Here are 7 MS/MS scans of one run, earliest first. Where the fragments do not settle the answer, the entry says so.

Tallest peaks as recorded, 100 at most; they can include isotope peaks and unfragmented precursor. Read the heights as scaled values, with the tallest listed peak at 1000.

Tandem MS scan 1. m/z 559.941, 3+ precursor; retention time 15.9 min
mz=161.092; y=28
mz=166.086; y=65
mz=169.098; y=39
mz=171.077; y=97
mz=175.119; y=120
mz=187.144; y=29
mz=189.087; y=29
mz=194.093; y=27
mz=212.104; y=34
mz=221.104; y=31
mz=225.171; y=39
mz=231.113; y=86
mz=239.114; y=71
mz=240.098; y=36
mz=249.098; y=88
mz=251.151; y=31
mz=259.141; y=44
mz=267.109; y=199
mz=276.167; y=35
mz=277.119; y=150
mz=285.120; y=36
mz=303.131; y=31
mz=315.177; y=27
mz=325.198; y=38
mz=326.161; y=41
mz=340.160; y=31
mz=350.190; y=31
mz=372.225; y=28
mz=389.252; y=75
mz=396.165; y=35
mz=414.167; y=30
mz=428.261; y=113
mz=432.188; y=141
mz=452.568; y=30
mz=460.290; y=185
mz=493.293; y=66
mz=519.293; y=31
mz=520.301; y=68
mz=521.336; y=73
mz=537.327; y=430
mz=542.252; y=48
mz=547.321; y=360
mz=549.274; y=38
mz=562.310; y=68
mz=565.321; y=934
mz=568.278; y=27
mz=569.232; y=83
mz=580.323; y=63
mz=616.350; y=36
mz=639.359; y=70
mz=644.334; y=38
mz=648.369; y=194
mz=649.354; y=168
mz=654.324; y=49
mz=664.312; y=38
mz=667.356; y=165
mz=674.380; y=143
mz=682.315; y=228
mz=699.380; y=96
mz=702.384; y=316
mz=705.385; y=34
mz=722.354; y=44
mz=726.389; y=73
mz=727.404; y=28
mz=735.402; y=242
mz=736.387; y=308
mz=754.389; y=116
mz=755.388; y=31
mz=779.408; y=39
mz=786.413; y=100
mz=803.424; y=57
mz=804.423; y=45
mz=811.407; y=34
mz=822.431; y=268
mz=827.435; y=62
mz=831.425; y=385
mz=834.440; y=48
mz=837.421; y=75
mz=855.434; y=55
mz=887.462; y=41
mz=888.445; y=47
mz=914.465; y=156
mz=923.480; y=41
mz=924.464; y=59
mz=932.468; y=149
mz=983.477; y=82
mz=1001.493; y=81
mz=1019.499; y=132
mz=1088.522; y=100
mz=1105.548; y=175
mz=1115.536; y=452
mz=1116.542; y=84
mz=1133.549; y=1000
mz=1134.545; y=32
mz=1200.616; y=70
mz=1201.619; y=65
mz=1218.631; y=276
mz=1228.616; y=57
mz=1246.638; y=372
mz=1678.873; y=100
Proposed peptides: {"RLTGHHETSNIHEF": "99%"}
Fragment ions: 1133.549 [b10]; 565.321 [b5]; 1115.536 [b10-H2O]; 537.327 [a5]; 831.425 [b7]; 1246.638 [b11]; 702.384 [b6]; 1218.631 [a11]; 1105.548 [a10]; 914.465 [b8-H2O]; 277.119 [y2-H2O]; 932.468 [b8]; 432.188 [y3]; 1019.499 [b9]; 428.261 [b4]; 1116.542 [b10-H2O+i]; 1001.493 [b9-H2O]; 166.086 [y1]; 1228.616 [b11-H2O]; 803.424 [a7]; 804.423 [a7+i]; 285.120 [TSN-H2O internal]; 1134.545 [b10+i]; 303.131 [TSN internal]

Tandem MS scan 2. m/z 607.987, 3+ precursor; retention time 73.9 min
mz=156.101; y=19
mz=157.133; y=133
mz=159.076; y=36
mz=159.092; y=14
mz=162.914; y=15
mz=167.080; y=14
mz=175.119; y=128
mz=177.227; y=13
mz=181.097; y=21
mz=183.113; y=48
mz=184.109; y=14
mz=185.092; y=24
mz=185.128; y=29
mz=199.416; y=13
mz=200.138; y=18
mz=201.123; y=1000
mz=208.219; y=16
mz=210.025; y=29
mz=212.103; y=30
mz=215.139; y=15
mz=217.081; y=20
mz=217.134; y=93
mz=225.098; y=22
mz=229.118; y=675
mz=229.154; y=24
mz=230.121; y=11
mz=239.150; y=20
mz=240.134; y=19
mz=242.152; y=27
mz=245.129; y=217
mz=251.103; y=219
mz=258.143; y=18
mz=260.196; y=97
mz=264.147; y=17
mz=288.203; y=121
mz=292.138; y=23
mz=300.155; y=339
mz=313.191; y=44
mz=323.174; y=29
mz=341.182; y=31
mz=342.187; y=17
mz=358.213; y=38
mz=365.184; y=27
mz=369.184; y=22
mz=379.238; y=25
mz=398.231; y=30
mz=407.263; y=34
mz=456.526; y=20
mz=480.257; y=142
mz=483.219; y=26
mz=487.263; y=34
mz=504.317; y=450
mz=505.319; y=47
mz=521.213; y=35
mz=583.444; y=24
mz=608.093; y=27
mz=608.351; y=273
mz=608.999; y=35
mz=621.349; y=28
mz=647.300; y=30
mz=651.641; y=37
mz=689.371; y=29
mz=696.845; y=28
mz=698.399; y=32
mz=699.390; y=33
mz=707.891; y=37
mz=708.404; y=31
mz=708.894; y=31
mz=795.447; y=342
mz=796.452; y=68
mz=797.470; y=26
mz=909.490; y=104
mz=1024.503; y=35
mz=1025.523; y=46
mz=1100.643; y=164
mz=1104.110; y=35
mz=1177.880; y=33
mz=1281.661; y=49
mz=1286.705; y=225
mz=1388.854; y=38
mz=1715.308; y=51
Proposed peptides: {"DLAIQTGVDNPGHPFIK": "99%"}
Fragment ions: 201.123 [a2]; 229.118 [b2]; 504.317 [y4]; 795.447 [y7]; 300.155 [b3]; 245.129 [PF internal]; 157.133 [LA-CO internal]; 909.490 [y8]; 260.196 [y2]; 217.134 [PF-CO internal]; 796.452 [y7+i]; 1281.661 [y12]; 505.319 [y4+i]; 358.213 [PFI internal]; 159.076 [TG internal]; 1024.503 [y9]; 407.263 [y3]; 698.399 [y6]; 341.182 [y6-NH3²⁺]; 212.103 [NP internal]; 398.231 [y7²⁺]; 185.128 [LA internal]; 696.845 [y13-NH3²⁺]; 242.152 [IQ internal]; 292.138 [PGH internal]; 240.134 [TGV-H2O internal]; 258.143 [TGV internal]; 184.109 [NP-CO internal]; 230.121 [b2+i]

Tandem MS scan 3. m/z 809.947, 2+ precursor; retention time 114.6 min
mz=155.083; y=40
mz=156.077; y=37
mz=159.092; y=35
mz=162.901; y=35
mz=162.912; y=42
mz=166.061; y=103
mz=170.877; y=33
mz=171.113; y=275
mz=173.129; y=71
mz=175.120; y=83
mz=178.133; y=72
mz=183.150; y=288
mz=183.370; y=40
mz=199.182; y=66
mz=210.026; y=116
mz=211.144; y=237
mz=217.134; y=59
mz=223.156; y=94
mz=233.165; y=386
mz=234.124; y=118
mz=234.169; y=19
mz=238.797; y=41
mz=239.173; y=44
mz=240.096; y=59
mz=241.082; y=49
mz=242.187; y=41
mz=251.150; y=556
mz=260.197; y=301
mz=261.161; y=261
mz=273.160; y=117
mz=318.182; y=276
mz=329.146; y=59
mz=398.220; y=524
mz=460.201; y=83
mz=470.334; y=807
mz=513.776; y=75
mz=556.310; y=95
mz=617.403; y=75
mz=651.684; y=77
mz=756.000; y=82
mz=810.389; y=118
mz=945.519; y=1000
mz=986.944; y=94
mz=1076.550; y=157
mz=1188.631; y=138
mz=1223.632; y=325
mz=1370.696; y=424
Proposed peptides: {"AVFLAEQENFPILK": "80%"}
Fragment ions: 470.334 [y4]; 260.197 [y2]; 318.182 [b3]; 171.113 [b2]; 1188.631 [y10]; 617.403 [y5]; 329.146 [AEQ internal]; 242.187 [y2-H2O]

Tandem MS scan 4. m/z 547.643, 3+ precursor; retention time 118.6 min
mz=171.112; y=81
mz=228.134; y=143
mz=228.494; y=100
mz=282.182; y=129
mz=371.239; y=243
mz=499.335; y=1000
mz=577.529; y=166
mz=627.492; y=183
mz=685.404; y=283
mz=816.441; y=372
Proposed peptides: {"GGLQGLLSVMADVRPK": "90%"}
Fragment ions: 499.335 [y4]; 816.441 [y7]; 685.404 [y6]; 228.134 [b3]; 171.112 [GL internal]

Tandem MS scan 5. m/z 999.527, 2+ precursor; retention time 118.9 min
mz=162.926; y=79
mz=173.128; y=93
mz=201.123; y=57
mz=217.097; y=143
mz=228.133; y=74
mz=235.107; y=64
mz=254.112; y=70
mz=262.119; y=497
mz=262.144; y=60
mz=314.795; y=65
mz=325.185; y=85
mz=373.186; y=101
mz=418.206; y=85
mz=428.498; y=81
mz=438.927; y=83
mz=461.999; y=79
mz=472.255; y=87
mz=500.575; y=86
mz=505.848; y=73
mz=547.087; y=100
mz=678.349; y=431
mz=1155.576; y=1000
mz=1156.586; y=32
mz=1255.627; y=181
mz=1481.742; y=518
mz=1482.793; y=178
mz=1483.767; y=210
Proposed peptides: {"FNVGVGGLVGAYSVGPVYSR": "60%"}
Fragment ions: 1155.576 [y11]; 262.119 [b2]; 678.349 [y6]; 418.206 [b4]; 228.133 [GGL internal]; 235.107 [AY internal]; 1156.586 [y11+i]

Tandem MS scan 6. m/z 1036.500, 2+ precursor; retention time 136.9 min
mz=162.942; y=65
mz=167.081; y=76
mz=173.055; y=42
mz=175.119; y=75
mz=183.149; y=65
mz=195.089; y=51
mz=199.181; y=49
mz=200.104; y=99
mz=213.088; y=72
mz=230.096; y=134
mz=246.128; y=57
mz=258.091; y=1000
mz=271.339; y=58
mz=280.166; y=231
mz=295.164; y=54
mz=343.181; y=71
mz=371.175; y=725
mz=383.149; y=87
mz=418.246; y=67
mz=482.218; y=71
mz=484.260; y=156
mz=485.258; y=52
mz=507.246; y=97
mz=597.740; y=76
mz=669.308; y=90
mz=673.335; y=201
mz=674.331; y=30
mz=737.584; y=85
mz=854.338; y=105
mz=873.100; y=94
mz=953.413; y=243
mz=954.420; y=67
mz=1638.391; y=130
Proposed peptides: {"GMHGVNEEVFLSVPC(+57.02)ILGN": "70%", "GMHGVNEEVFLSVPC(+57.02)LLGN": "15%"}
Fragment ions for the leading candidate: 953.413 [b9]; 673.335 [y6]; 854.338 [b8]; 383.149 [b4]; 482.218 [b5]; 954.420 [b9+i]; 173.055 [y2-NH3]

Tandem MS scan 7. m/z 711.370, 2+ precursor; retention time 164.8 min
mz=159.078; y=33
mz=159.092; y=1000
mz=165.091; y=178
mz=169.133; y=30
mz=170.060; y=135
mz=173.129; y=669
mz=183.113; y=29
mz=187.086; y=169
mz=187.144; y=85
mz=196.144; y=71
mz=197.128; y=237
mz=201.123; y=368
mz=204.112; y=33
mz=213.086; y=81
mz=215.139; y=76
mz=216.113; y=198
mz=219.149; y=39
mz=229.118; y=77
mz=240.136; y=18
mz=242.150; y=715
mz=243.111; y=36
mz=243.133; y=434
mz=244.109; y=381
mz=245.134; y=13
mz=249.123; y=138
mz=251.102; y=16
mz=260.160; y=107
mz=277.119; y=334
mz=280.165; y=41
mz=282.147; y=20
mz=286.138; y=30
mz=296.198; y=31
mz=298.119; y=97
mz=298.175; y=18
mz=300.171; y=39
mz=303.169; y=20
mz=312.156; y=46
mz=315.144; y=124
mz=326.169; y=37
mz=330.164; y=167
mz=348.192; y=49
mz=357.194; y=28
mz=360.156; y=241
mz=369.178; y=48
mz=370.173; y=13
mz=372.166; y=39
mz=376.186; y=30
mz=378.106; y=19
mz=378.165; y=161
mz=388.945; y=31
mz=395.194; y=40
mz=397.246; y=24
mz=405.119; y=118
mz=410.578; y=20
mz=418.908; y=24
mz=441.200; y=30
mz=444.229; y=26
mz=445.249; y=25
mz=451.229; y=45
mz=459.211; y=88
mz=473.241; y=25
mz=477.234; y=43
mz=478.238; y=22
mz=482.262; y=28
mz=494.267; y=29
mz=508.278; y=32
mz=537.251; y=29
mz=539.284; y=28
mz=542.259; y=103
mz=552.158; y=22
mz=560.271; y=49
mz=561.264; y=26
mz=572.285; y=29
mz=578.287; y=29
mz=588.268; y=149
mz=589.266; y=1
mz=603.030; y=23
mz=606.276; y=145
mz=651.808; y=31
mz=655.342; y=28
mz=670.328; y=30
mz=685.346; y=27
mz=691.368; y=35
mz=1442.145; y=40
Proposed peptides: {"TVFETLDIGWQL": "99%"}
Fragment ions: 159.092 [immonium W]; 242.150 [y2-H2O]; 173.129 [a2]; 243.133 [y2-NH3]; 201.123 [b2]; 360.156 [FET-H2O internal]; 330.164 [TLD internal]; 378.165 [FET internal]; 260.160 [y2]; 459.211 [ETLD internal]; 348.192 [b3]; 560.271 [b5-H2O]; 312.156 [TLD-H2O internal]; 477.234 [b4]; 372.166 [GWQ internal]; 691.368 [b6]; 286.138 [DIG internal]; 376.186 [VFE internal]; 578.287 [b5]; 183.113 [b2-H2O]; 357.194 [IGW internal]; 478.238 [b4+i]

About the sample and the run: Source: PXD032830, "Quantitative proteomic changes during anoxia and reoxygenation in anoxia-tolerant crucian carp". The peptides result from digestion with trypsin. The data come from Q Exactive.